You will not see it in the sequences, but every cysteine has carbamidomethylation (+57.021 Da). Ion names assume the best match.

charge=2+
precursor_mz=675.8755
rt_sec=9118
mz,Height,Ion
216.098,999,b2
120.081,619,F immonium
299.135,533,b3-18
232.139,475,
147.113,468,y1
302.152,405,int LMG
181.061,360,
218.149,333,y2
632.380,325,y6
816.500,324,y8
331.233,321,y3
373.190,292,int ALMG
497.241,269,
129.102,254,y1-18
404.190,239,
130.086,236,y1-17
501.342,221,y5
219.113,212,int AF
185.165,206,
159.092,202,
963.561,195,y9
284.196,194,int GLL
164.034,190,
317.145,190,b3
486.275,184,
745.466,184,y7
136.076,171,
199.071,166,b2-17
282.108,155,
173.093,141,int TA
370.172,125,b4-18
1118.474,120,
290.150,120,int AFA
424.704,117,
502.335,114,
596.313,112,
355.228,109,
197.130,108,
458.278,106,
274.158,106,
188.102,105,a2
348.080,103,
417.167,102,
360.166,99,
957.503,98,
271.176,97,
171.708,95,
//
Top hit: SQTAFALMGLLAK
Match probability: 99%
Modifications: none
Monoisotopic mass: 1349.7377 Da
Mass error: -0.9 ppm
Matched intensity: 64%
Backbone bonds with an ion: 10 of 12
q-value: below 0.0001

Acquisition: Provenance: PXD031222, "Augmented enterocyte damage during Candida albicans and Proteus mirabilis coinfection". Species listed for the study: Candida albicans and Proteus mirabilis HI4320. Peptides were produced with trypsin as the protease. Spectrometer: Q Exactive HF.